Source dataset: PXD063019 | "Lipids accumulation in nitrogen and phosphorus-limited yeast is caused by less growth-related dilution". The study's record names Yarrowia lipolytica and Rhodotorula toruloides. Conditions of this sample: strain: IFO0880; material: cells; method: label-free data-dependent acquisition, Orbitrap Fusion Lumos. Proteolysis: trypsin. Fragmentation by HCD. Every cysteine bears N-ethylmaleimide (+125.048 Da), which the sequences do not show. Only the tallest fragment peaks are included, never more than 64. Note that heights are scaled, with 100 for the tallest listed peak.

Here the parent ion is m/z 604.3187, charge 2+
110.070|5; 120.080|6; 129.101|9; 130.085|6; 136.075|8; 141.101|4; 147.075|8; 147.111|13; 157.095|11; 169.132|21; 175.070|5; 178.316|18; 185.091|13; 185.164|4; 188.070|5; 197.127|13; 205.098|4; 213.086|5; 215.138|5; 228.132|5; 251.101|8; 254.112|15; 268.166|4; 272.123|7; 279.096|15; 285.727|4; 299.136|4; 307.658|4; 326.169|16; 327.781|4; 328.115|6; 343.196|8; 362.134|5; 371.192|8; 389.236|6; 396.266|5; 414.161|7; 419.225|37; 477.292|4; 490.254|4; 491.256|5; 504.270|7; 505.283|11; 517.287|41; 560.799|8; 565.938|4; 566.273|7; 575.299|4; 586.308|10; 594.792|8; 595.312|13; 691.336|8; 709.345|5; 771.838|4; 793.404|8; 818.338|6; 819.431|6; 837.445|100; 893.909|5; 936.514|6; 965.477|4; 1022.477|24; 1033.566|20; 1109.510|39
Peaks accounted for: y7 837.445; y9++ 517.287; y7++ 419.225; int PV-CO 169.132; y9 1033.566; b3-H2O 254.112; y1 147.111; int SP 185.091; parent-H2O++ 595.312; int PV 197.127; int SP-CO 157.095; y5-NH3 586.308; y1-H2O 129.101; a4 343.196; b4 371.192; y10++ 560.799; a2 147.075; int PHLDLD 691.336; b3 272.123; y8 936.514; y7-H2O 819.431; y1-NH3 130.085; H immonium 110.070; b2 175.070; y4 490.254
First choice: SSPVPHLDLDK, 99%
Theoretical neutral mass: 1206.6245 Da; Cleavages seen: 6 of 10; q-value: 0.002; Observed mass: 1206.623 Da; Order not shown by the fragments: P5-L7, D8-D10